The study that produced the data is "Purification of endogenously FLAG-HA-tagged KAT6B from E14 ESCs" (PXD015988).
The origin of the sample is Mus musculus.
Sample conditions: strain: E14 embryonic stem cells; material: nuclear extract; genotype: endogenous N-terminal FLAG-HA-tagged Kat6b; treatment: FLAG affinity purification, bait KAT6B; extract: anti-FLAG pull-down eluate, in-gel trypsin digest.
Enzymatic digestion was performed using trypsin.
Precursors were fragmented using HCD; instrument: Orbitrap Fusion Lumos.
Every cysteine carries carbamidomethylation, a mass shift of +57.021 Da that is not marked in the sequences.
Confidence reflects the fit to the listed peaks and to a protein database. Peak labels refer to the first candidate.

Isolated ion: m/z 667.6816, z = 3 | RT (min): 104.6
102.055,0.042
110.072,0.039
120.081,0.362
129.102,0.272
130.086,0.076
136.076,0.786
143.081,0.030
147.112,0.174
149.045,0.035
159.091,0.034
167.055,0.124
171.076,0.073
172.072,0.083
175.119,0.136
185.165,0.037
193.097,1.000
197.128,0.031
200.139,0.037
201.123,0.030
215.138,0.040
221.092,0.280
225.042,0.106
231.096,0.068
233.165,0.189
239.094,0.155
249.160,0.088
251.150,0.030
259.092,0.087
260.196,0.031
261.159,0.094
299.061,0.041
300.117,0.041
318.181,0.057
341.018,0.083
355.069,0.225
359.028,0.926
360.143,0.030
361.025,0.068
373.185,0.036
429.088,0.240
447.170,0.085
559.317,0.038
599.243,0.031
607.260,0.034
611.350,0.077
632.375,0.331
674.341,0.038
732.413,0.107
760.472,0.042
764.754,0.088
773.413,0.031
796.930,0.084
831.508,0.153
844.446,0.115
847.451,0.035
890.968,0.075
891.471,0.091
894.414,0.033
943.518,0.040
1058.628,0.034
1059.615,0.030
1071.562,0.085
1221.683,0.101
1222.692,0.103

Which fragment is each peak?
{"102.055": "imm E", "120.081": "imm F", "129.102": "y1-18", "130.086": "y1-17", "136.076": "imm Y", "147.112": "y1", "193.097": "a2", "200.139": "internal AK", "221.092": "b2", "231.096": "internal TE", "259.092": "internal EE", "260.196": "y2", "373.185": "internal PFGA", "447.170": "internal STEE", "611.350": "y11^2+", "632.375": "y6", "732.413": "y13^2+", "760.472": "y7", "796.930": "y14^2+", "831.508": "y8", "847.451": "y15^2+", "890.968": "y16^2+", "891.471": "y16^2+ isotope", "1058.628": "y10", "1221.683": "y11", "1222.692": "y11 isotope"}

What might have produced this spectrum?
GYSTEEIYNLAKPFGALK (almost certain)
Another precursor seems to contribute: FLGAVAVDLGVDR [z=2] - y1 175.119, b2 261.159, b3 318.181, y5 559.317, y6 674.341, b8 773.413, y8 844.446, b10 943.518